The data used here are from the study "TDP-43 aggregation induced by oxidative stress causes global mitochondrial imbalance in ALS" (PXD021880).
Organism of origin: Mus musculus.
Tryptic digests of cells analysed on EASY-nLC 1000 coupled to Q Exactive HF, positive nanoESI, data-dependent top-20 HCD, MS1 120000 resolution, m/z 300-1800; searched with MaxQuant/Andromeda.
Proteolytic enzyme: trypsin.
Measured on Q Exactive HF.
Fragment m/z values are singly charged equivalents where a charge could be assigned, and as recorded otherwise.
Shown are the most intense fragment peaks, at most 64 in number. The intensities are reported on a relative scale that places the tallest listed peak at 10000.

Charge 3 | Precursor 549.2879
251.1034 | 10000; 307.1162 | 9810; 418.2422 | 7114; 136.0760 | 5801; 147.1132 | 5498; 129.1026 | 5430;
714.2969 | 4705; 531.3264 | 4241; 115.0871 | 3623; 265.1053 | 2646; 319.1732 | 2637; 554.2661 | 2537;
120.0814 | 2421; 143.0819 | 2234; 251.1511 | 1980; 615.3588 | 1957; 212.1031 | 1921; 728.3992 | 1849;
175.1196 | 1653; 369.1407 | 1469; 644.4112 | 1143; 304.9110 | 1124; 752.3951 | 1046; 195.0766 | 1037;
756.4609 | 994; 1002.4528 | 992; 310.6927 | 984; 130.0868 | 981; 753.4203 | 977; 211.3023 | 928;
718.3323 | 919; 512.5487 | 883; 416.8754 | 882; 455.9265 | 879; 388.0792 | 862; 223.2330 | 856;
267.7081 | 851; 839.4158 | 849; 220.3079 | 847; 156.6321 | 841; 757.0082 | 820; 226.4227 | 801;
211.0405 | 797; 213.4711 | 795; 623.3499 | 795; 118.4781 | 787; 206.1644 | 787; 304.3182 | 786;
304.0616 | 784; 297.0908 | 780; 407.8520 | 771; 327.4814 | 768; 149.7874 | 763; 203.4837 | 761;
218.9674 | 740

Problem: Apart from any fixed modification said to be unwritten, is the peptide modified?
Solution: No, none.

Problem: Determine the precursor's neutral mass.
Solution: It comes to 1644.842 Da, via (m/z − 1.00728) × 3.

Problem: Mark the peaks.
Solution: 175.1196: y1; 319.1732: y3; 418.2422: y4; 531.3264: y5; 644.4112: y6; 623.3499: y11^2+; 752.3951: y13^2+; 143.0819: b2; 1002.4528: b9; 115.0871: a2

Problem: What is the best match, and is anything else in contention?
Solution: AAEESRETQLLVSGR, 99%

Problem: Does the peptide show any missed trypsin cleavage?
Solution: The peptide has 1, after R6.

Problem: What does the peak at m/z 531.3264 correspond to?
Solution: That's y5 at m/z 531.3264, in other words the last 5 residues (LVSGR), charge 1+.

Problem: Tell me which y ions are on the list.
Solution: y1, y3, y4, y5, y6, y11 and y13.